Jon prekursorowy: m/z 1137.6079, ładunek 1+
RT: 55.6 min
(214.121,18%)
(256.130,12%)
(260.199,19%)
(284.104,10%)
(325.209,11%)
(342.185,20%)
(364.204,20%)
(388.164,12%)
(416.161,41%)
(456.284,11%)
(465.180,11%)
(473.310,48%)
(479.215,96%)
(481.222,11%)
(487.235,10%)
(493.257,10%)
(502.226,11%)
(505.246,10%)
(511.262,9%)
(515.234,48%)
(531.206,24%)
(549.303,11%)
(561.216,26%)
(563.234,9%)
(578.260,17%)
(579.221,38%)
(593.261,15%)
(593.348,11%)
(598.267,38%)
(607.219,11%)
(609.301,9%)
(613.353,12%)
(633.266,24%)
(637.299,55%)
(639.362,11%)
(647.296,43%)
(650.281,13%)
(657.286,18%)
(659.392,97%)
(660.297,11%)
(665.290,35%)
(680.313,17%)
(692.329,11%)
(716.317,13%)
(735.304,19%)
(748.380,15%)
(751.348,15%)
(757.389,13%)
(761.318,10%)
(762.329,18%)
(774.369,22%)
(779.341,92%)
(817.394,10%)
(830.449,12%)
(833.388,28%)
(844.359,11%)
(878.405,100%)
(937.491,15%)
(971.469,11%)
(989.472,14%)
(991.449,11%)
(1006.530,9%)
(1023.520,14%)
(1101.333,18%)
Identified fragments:
878.41	b7
659.39	y5
479.22	b4
779.34	b6
637.30	a5
473.31	y4
515.23	int DWNV
647.30	b5-H2O
416.16	int DWN
579.22	int YDWN
665.29	b5
260.20	y2
762.33	b6-NH3
214.12	int NV
578.26	int LYDW
751.35	a6
937.49	y7
989.47	b8-NH3
757.39	y6-NH3
456.28	y4-NH3
465.18	int YDW
761.32	b6-H2O
Peptide candidates:
  SLYDWNVKL - firm, 99%
Mods: none; Calculated monoisotopic mass: 1136.5866 Da; Precursor mass error: +12.3 ppm; Explained intensity: 58%; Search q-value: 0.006; Source protein: Ubiquitin-conjugating enzyme E2 Q1 (UBE2Q1, Q7Z7E8); Organism: Homo sapiens; Neutral mass: 1136.601 Da

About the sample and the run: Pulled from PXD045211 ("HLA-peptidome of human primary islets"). The sample was obtained from Homo sapiens. Recorded for this sample: material: pancreatic islets; clinical group: non-diabetic donor; treatment: none (untreated); extract: HLA class I-bound peptides (W6/32 immunoprecipitation). A protease was not used on the sample before the peptides were measured. Spectra were acquired on timsTOF SCP.